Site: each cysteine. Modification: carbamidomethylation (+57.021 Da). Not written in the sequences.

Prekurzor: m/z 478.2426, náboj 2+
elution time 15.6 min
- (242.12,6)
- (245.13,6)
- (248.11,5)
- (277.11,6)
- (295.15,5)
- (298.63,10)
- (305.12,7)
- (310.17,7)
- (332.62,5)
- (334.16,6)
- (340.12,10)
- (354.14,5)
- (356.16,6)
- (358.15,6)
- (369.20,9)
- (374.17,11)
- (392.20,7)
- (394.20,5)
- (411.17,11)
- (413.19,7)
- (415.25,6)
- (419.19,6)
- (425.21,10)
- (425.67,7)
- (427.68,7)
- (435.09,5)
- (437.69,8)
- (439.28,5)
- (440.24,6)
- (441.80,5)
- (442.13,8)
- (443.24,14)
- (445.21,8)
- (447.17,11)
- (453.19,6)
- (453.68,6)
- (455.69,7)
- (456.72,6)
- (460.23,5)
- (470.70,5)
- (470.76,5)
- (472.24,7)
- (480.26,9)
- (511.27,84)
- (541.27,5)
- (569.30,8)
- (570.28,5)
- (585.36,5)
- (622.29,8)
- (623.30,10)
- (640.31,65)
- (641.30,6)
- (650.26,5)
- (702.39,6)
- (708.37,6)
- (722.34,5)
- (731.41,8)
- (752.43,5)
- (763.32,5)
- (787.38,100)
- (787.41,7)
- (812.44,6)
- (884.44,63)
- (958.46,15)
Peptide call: APFEAAGHR
Reliability: near certain
Alternative assignments: none found
Modifications: none | Molecular formula: C42H62N14O12 | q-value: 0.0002 | From protein: Esterase lipase family protein (CCNA_03555, A0A0H3CDN8)
Peak labels:
- (242.12,6) [?]
- (245.13,6) [internal-PF]
- (248.11,5) [?]
- (277.11,6) [?]
- (295.15,5) [y2-NH3]
- (298.63,10) [?]
- (305.12,7) [?]
- (310.17,7) [?]
- (332.62,5) [?]
- (334.16,6) [?]
- (340.12,10) [?]
- (354.14,5) [?]
- (356.16,6) [internal-PFE-H2O]
- (358.15,6) [?]
- (369.20,9) [y3]
- (374.17,11) [internal-PFE]
- (392.20,7) [?]
- (394.20,5) [y7²⁺]
- (411.17,11) [?]
- (413.19,7) [?]
- (415.25,6) [?]
- (419.19,6) [internal-FEAA]
- (425.21,10) [?]
- (425.67,7) [?]
- (427.68,7) [?]
- (435.09,5) [?]
- (437.69,8) [?]
- (439.28,5) [?]
- (440.24,6) [y4]
- (441.80,5) [?]
- (442.13,8) [?]
- (443.24,14) [?]
- (445.21,8) [b4]
- (447.17,11) [?]
- (453.19,6) [?]
- (453.68,6) [?]
- (455.69,7) [?]
- (456.72,6) [?]
- (460.23,5) [?]
- (470.70,5) [?]
- (470.76,5) [?]
- (472.24,7) [?]
- (480.26,9) [?]
- (511.27,84) [y5]
- (541.27,5) [?]
- (569.30,8) [?]
- (570.28,5) [?]
- (585.36,5) [?]
- (622.29,8) [?]
- (623.30,10) [?]
- (640.31,65) [y6]
- (641.30,6) [?]
- (650.26,5) [?]
- (702.39,6) [?]
- (708.37,6) [?]
- (722.34,5) [?]
- (731.41,8) [?]
- (752.43,5) [?]
- (763.32,5) [?]
- (787.38,100) [y7]
- (787.41,7) [?]
- (812.44,6) [?]
- (884.44,63) [y8]
- (958.46,15) [?]

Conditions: The biological material was derived from Caulobacter vibrioides NA1000. Experimental condition: strain: NA1000; material: whole cells. The peptides come from proteins digested with trypsin. Instrument | timsTOF Pro.